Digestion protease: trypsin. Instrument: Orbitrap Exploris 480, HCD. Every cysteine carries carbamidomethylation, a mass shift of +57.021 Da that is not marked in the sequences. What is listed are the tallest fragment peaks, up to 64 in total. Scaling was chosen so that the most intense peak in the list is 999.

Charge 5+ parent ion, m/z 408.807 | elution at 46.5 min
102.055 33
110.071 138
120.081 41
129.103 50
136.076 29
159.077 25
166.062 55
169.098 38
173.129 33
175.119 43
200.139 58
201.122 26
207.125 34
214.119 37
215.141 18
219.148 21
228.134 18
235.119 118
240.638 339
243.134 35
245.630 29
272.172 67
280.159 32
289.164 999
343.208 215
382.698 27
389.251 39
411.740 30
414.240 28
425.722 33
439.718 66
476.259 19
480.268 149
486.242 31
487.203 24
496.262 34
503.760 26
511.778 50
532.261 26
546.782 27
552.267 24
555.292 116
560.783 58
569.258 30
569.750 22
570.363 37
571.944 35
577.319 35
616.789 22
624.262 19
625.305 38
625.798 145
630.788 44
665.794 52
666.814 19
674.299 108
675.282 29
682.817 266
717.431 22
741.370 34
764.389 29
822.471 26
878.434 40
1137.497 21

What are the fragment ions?
102.06 immonium E; 110.07 immonium H; 169.10 int AP; 175.12 y1; 200.14 int NL-CO; 207.13 int PH-CO; 214.12 b2; 215.14 int LE-CO; 228.13 int NL; 235.12 int PH; 240.64 y4++; 243.13 int LE; 272.17 y2; 289.16 y5++; 343.21 y3; 480.27 y4; 487.20 int LEED; 532.26 y9++; 571.94 y14+++; 577.32 y5

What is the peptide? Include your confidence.
VNLERPMHLEEDPHAPR (prob. 99%)

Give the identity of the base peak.
That's y5++ at m/z 289.164, in other words the last 5 residues (PHAPR), charge 2+.

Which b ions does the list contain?
b2.

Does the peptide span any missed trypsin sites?
No site was missed.